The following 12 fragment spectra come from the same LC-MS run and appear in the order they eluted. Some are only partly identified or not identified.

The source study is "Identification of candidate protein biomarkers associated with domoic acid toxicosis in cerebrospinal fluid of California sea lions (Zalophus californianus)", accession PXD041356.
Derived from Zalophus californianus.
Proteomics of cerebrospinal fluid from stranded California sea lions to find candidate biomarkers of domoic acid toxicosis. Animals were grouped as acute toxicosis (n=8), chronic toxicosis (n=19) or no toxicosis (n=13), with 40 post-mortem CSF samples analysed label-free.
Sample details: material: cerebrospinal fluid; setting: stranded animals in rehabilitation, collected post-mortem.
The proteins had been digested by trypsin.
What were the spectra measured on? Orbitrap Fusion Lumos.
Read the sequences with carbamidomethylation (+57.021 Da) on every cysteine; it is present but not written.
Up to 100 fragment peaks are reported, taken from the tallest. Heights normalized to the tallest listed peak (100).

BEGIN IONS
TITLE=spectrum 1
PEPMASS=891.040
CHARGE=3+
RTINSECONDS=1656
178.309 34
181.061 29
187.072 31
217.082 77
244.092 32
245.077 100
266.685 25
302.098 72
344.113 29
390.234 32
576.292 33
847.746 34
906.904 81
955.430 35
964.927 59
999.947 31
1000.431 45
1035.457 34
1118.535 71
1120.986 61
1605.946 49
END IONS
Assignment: DEGEGGGAADGAGDHQEPSQETGEATAK
Estimated confidence: very likely
Other candidates: -
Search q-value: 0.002
Species: Zalophus californianus
Fragment matches:
mz,ion
390.234,y4
576.292,y6
1118.535,y11
906.904,y18^2
999.947,y20^2
1035.457,y21^2
1120.986,y24^2
245.077,b2
302.098,b3
217.082,a2
187.072,internal-EG
244.092,internal-GEG

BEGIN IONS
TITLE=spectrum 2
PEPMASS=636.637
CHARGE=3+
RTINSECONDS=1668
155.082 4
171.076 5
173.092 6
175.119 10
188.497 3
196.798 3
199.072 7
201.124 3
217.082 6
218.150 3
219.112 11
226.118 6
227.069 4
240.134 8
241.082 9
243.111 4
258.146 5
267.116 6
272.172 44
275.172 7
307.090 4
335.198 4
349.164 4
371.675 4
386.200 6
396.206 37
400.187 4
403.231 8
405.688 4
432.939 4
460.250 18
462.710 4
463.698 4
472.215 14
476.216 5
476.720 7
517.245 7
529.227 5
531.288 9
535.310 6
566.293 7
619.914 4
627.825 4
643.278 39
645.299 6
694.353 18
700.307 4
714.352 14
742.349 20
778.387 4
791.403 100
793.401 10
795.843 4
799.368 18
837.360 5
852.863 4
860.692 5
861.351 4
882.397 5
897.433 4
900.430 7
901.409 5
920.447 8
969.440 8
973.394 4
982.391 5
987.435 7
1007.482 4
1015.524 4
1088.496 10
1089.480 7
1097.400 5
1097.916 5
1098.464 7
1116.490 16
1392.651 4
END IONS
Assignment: unassigned

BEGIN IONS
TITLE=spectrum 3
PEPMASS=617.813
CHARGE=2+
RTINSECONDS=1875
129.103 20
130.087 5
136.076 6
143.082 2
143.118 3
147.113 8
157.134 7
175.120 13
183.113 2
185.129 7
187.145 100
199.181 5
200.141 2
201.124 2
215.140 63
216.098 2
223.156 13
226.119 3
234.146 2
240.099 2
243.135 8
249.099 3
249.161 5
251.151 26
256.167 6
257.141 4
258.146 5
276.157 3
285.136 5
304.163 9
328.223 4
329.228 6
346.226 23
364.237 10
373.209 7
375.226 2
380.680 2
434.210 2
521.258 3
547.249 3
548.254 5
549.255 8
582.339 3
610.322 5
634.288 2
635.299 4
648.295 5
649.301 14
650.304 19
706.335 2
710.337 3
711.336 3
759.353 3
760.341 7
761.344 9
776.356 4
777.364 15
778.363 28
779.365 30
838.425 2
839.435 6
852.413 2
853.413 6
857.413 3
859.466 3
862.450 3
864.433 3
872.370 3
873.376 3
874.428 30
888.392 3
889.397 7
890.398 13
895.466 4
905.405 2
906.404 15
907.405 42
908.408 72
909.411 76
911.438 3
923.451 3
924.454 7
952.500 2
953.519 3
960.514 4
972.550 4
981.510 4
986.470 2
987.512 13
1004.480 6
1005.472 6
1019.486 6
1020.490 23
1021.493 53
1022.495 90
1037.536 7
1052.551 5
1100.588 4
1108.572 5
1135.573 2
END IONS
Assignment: no reliable match
Part of the spectrum fits: KALAAAGYDVEK (2+), giving y1 147.113, b2 200.141, y2 276.157, y3 375.226, y6 710.337, y8 852.413, y9 923.451, b10 960.514

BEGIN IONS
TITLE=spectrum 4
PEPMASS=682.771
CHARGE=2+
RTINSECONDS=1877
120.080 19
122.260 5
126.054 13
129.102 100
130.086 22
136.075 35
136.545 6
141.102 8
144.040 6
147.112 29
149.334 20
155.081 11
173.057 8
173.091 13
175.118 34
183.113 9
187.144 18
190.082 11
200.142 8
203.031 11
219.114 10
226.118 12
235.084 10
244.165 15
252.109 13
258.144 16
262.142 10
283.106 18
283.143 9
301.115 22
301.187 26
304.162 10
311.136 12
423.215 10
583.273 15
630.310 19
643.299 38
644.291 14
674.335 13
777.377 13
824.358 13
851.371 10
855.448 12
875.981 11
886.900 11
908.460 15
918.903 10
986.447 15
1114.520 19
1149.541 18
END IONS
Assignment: not identified

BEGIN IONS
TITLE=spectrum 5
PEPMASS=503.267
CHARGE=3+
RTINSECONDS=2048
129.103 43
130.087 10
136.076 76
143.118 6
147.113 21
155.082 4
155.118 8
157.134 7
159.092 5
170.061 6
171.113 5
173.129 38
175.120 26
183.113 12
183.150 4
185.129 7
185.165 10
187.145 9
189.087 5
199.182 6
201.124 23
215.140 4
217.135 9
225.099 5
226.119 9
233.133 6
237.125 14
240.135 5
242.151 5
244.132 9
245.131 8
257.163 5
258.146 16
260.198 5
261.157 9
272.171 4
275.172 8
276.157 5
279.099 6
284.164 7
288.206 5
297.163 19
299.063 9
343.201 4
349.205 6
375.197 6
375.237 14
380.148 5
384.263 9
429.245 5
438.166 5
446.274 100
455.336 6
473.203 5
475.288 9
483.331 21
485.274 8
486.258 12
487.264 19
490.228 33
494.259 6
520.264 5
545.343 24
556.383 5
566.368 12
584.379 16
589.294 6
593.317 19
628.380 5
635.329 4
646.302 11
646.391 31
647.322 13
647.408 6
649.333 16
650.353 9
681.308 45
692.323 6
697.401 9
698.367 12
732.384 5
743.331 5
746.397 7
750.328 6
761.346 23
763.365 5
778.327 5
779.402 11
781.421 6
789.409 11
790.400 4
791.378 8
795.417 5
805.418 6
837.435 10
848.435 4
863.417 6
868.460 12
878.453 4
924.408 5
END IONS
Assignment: none found

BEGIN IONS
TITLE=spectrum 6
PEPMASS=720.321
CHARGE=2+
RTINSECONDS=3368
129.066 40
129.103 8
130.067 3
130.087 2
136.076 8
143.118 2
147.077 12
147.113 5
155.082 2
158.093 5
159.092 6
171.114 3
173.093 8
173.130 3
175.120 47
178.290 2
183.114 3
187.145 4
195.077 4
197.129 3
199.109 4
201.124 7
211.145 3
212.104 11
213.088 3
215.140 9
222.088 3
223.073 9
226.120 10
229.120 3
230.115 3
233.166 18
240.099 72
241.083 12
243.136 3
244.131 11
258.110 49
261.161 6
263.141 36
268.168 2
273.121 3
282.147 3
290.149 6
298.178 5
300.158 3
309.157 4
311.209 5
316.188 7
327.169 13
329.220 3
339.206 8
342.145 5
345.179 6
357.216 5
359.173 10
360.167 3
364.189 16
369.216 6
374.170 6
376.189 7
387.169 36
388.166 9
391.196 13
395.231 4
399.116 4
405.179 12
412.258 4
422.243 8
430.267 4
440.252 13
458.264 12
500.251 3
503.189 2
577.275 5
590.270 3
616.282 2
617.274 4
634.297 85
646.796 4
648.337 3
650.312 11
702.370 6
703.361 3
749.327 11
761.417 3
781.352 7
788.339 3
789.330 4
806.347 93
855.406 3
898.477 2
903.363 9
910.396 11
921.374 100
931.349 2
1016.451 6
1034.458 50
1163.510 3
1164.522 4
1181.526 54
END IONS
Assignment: unknown
Part of the spectrum fits: EQFLDGDGWTDR (2+), giving y1 175.120, b2 258.110, y3 391.196, b3 405.179, y4 577.275, y5 634.297, y6 749.327, y7 806.347, y8 921.374, y9 1034.458, y10 1181.526

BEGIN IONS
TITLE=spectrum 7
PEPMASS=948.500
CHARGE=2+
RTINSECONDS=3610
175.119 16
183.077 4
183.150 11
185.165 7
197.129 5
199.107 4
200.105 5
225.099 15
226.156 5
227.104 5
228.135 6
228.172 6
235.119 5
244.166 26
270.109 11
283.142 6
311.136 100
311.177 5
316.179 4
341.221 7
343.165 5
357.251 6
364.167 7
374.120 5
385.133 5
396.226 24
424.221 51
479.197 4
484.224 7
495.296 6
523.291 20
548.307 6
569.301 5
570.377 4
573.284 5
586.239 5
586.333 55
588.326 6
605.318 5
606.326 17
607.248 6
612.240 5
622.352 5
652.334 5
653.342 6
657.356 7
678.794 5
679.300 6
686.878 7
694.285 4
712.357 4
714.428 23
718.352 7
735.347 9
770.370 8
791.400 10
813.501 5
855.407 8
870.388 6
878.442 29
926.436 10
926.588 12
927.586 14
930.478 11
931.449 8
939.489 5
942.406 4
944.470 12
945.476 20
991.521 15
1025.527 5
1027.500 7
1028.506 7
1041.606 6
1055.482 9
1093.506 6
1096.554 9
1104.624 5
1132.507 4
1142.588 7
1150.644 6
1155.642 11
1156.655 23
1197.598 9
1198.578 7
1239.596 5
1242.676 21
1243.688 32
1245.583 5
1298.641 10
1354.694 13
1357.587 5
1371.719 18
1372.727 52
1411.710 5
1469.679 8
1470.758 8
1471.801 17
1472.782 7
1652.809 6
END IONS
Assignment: KVADALTTAVAHMDDLPK
Estimated confidence: very likely
Other candidates: -
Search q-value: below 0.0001
Species: Zalophus californianus
Fragment matches:
mz,ion
244.166,y2
357.251,y3
718.352,y6
855.407,y7
926.436,y8
1025.527,y9
1096.554,y10
1197.598,y11
1298.641,y12
1411.710,y13
228.172,b2
1041.606,b11
770.370,b15^2
1652.809,b16
226.156,y2-18
569.301,y5-18
396.226,b4-18
939.489,p-18^2

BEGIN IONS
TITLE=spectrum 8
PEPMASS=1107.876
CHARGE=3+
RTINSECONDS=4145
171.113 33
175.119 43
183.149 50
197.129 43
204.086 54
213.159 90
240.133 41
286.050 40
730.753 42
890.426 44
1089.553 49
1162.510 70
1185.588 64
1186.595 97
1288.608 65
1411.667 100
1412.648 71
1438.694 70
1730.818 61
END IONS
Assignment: not identified

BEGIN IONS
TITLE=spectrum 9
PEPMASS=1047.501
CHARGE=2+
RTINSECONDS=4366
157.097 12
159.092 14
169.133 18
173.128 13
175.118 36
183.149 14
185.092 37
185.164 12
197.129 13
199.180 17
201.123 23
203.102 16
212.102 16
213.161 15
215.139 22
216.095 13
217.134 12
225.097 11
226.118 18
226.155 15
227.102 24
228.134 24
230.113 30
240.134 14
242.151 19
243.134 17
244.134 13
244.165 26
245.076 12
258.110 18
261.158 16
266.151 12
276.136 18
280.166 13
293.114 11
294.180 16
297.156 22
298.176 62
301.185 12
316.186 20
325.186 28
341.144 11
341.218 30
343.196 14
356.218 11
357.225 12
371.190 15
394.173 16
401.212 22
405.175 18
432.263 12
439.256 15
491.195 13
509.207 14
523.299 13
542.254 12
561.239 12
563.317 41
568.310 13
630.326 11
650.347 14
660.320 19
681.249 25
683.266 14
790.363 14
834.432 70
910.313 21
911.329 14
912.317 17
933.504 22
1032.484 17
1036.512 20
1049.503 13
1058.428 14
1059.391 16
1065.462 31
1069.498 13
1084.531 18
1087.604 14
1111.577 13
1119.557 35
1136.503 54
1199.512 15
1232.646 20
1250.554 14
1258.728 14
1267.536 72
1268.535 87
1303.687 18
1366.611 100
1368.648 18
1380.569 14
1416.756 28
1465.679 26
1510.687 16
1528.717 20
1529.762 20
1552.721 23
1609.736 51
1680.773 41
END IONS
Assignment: unassigned

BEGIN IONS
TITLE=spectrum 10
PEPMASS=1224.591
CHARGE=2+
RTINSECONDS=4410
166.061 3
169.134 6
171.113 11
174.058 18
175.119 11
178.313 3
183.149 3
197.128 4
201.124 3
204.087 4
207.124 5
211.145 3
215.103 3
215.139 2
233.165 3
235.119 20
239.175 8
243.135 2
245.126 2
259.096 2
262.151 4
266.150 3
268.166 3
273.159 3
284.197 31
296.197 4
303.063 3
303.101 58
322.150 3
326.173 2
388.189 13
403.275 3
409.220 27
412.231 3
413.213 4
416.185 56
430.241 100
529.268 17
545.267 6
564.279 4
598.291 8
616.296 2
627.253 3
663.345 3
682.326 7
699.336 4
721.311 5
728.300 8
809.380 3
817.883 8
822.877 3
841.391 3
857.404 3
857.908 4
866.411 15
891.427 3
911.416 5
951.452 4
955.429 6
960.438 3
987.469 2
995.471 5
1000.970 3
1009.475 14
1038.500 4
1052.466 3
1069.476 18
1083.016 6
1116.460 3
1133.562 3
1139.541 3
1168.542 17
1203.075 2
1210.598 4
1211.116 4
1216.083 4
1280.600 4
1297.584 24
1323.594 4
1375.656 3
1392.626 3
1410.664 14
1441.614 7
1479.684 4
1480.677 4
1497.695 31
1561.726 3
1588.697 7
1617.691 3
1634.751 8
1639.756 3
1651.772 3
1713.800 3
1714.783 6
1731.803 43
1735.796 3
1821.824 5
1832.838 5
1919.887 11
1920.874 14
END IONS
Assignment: none found

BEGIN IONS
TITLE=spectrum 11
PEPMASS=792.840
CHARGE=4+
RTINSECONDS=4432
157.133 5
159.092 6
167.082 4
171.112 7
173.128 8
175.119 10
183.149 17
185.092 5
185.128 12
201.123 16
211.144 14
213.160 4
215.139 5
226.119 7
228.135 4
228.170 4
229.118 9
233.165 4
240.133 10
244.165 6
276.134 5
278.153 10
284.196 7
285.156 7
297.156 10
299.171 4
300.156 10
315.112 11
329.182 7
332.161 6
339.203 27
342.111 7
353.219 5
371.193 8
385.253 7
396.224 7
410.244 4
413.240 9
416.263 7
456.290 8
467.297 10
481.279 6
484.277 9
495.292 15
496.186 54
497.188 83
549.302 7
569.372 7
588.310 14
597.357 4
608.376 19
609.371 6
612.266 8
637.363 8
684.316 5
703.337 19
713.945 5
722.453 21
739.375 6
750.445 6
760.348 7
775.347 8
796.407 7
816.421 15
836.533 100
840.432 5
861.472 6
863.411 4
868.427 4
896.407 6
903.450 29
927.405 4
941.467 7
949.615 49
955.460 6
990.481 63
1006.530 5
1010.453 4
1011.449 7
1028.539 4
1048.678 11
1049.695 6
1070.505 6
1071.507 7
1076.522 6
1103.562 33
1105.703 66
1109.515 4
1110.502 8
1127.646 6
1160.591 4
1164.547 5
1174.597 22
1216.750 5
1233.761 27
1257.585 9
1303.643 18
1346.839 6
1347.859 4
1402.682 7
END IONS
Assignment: unassigned

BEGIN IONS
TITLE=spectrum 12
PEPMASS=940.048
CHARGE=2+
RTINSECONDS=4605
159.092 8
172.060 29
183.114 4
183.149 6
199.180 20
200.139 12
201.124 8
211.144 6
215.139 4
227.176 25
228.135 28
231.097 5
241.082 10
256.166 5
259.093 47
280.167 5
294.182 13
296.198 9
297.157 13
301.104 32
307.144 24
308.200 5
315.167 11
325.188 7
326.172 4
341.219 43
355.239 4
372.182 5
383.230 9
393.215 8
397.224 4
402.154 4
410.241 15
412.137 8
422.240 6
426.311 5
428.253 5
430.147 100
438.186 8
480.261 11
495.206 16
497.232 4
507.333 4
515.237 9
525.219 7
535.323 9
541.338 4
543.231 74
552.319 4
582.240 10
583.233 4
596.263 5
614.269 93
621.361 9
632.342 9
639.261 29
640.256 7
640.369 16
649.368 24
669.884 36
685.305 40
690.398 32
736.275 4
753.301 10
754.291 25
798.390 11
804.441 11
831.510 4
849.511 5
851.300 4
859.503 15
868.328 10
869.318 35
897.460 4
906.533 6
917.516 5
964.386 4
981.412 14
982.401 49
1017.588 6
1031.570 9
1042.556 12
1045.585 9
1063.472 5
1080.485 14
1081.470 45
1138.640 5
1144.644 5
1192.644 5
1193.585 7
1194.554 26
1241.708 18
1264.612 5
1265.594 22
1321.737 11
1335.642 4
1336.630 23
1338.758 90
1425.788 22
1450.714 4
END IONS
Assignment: none found